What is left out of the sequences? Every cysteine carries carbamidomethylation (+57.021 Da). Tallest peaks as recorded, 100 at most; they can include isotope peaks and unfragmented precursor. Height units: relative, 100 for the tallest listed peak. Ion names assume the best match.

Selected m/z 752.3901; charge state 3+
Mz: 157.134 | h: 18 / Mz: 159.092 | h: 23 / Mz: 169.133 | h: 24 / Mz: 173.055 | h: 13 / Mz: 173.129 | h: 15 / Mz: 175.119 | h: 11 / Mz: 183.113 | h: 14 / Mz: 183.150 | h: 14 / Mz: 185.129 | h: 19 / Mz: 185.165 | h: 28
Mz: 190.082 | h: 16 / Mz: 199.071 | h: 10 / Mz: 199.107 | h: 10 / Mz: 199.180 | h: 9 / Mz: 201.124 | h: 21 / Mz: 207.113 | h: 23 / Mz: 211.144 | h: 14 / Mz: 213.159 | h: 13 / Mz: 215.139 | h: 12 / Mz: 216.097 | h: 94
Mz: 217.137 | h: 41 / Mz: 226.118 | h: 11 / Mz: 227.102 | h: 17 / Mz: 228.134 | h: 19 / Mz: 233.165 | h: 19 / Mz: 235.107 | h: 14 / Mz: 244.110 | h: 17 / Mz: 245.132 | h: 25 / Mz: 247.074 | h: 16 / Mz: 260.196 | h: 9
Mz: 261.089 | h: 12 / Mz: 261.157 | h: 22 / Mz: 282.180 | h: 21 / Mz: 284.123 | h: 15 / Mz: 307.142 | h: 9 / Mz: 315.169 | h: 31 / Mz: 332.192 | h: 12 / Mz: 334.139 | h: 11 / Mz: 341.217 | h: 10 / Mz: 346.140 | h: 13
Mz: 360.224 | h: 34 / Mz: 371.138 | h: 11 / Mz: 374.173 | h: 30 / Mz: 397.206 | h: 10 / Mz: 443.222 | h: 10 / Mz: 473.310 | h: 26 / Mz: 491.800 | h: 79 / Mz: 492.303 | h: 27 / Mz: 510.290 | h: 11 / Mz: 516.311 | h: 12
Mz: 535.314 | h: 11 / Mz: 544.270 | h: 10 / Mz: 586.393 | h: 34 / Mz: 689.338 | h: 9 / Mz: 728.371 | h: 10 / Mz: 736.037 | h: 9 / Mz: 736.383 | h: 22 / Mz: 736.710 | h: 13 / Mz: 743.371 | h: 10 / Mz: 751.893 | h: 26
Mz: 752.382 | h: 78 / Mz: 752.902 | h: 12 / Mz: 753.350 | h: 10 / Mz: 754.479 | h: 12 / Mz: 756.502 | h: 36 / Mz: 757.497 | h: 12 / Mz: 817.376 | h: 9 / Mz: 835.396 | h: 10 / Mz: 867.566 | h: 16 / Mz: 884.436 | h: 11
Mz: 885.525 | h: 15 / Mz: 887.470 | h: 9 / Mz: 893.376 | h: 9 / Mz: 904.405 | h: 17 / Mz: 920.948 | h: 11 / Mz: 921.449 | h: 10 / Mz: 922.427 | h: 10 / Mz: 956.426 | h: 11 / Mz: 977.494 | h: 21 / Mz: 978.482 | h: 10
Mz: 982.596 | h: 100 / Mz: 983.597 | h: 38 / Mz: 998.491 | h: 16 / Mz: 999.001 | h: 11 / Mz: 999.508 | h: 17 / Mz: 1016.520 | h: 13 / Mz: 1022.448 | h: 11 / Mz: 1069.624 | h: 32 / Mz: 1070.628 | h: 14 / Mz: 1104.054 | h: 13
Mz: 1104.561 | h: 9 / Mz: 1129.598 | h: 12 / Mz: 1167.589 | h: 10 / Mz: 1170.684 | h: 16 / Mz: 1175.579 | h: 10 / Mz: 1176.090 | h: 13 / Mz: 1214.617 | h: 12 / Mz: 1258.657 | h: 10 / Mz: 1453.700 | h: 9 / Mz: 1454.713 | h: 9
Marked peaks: y3 360.224, y4 473.310, y5 586.393, y7 756.502, y8 885.525, y9 982.596, y9^2 491.800, y10 1069.624, y10^2 535.314, y11 1170.684, b2 216.097, b3 315.169, b4 443.222, b5 544.270, b8 835.396, b9 922.427, b2-NH3 199.071, b8-H2O 817.376, b9-H2O 904.405, internal PEG 284.123, internal LIN 341.217, internal PEGI 397.206, internal PEGIL 510.290, y9^2 13C 492.303, y9 13C 983.597, y10 13C 1070.628
Peptide call: SQVQTGSFSYTSPEGILINVK
Conf.: 0.99
Modified residues: none | Calculated mass: 2254.1481 Da | Precursor mass error: +0.2 ppm | Explained intensity: 38%

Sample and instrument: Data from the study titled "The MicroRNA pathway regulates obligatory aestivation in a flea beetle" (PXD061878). The sample originates from Psylliodes chrysocephalus. Experimental condition: material: whole body, adult females (pool of 4). Digest: trypsin. For these measurements the instrument was Q Exactive and fragmentation was done by HCD.